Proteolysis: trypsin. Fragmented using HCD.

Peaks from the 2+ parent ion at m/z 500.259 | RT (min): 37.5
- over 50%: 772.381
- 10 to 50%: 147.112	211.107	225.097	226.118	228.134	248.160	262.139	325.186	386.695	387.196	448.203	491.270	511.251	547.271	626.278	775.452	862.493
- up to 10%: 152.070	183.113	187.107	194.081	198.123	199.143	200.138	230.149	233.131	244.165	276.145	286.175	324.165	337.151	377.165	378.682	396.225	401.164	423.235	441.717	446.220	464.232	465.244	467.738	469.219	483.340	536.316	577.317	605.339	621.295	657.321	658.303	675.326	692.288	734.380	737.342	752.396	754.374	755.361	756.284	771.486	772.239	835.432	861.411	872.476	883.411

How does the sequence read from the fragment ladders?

The neutral mass of the precursor (m/z 500.259, 2+) is 998.503 Da.

y ions read from the C-terminal end; the starting point is water plus a proton (19.018):
y1 147.112: +128.094 = K
y2 262.139: +115.027 = D
y3 377.165: +115.026 = D
y4 448.203: +71.038 = A
y5 547.271: +99.068 = V
y6 675.326: +128.055 = Q
y7 772.381: +97.055 = P
Mass difference, last y ion to MH+: 227.13 = a mass that would fit A + R, or L/I + N, or Q + V

The b series goes from the N-terminus, and its starting value is a proton (1.007):
b2 228.134: +227.127 = a mass that would fit A + R, or L/I + N, or Q + V
b3 325.186: +97.052 = P

Together the steps give [227.127]PQVADDK, with each open stretch written as its mass.

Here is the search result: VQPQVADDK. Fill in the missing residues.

- VQ: calculated 227.127, observed 227.127
Peptide mass: 998.503 Da (calculated).

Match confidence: very strong
Assignments: 147.11 = y1, 198.12 = internal QP-28, 200.14 = a2, 211.11 = b2-17, 226.12 = internal QP, 228.13 = b2, 262.14 = y2, 325.19 = b3, 377.17 = y3, 386.70 = y7(2+), 396.23 = internal PQVA, 401.16 = internal VADD, 441.72 = y8-18(2+), 448.20 = y4, 511.25 = internal PQVAD, 547.27 = y5, 605.34 = b6-18, 626.28 = internal PQVADD, 657.32 = y6-18, 658.30 = y6-17, 675.33 = y6, 754.37 = y7-18, 755.36 = y7-17, 772.38 = y7, 883.41 = y8-17
Likely also present: HSVVISETK, 2+, precursor 500.28. Ions: 225.10 = b2, 248.16 = y2, 324.17 = b3, 423.24 = b4, 464.23 = y4, 536.32 = b5, 577.32 = y5, 752.40 = b7, 775.45 = y7